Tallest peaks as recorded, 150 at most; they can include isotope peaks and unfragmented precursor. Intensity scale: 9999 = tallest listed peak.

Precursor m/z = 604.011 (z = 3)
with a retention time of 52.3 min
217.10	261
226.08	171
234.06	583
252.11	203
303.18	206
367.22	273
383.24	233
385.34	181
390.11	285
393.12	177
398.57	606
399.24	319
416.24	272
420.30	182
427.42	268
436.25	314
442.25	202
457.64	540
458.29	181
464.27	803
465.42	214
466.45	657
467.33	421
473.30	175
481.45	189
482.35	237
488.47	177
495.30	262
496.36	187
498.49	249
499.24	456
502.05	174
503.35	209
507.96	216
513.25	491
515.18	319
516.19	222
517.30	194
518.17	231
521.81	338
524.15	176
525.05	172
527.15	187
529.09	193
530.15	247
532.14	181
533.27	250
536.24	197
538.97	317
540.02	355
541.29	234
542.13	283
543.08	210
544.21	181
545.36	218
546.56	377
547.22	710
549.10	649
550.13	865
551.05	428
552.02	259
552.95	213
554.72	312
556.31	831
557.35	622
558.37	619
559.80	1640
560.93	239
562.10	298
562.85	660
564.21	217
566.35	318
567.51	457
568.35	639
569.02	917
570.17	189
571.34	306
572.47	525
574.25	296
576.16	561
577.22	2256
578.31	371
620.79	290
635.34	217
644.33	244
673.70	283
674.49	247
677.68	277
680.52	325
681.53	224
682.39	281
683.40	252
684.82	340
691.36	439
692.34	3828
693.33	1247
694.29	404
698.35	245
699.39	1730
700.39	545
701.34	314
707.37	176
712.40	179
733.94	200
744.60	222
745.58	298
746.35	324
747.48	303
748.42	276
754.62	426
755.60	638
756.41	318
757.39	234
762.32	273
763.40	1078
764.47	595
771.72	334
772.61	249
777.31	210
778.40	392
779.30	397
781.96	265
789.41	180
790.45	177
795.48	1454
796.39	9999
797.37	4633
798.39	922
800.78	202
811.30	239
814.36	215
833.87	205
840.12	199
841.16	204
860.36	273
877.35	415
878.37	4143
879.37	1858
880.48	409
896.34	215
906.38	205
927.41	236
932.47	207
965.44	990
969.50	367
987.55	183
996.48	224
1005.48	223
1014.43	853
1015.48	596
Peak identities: 513.25 (y4), 699.39 (y6), 796.39 (y7), 932.47 (y8), 559.80 (y10^2+), 464.27 (b4), 577.22 (b5), 692.34 (b6), 763.40 (b7), 878.37 (b8), 1014.43 (b9), 556.31 (b10^2+), 465.42 (b4 13C), 578.31 (b5 13C), 693.33 (b6 13C), 700.39 (y6 13C), 764.47 (b7 13C), 797.37 (y7 13C), 879.37 (b8 13C), 1015.48 (b9 13C)
Potential peptides:
#1 R(+10)TPVIDADK(+8)PVSSQLR(+10) | secure
Mods: a heavy SILAC label on R1, a heavy SILAC label on K9 and a heavy SILAC label on R16 | Molecular formula: C58[13C]18H132N14[15N]10O25 | Theoretical neutral mass: 1809.0103 Da | Matched intensity: 47% | Protein: Cytoplasmic dynein 1 heavy chain 1 (DYNC1H1, Q14204) | Residues: 121-136 | Taxon: Homo sapiens | Order not fixed by the main ion series: R1-V4, V11-S12, S13-R16

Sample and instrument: Organism of origin: Homo sapiens. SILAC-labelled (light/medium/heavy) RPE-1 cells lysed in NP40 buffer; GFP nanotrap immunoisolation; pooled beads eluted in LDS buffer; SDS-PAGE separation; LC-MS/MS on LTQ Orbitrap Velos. Sample conditions: strain: RPE-1; material: cell lysate; extract: GFP nanotrap immunoprecipitation; silac channels: GFP (light), GFP-SNX3 (medium), GFP-SNX12 (heavy). The proteins underwent trypsin digestion. Measured on LTQ Orbitrap Velos (CID). Fragment tolerance: 0.5 m/z.